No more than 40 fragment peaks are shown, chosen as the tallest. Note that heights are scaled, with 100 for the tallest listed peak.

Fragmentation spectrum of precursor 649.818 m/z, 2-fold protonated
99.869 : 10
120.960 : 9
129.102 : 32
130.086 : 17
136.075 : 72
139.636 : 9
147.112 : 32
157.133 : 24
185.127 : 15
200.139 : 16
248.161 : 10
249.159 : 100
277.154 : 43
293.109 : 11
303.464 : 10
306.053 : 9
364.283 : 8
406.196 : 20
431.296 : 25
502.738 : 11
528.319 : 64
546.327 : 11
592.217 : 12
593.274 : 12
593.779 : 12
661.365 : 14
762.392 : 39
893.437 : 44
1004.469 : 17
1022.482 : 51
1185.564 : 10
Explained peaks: y1 +K (147.112), y4 +KGV (431.296), y5 +D (546.327), y7 +TD (762.392), y8 +M (893.437), y9 +E (1022.482), y10++ +Y (593.274), b2 +LY (277.154), b3 +E (406.196), y1-H2O (129.102), y1-NH3 (130.086), y5-H2O (528.319), y9-H2O (1004.469), y9-H2O++ (502.738), a2 (249.159), immonium Y (136.075), y10++ iso1 (593.779)
Possible peptides:
- LYEMTDDKGVK - 99%
Modifications: none
Calculated monoisotopic mass: 1297.6224 Da
Intensity explained: 78%
Bonds covered: 7 of 10
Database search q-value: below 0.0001
Protein's organism: Bacillus atrophaeus
Observed mass: 1297.621 Da
Order taken from the database: T5-D6, K8-V10

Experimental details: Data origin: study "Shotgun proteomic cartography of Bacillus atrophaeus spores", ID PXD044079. The sample is from Bacillus atrophaeus ATCC 9372. Sample conditions: strain: ATCC 9372; material: spores; extract: SDS-PAGE single band, trypsin digest. Protein cleavage by trypsin. The data come from Q Exactive HF.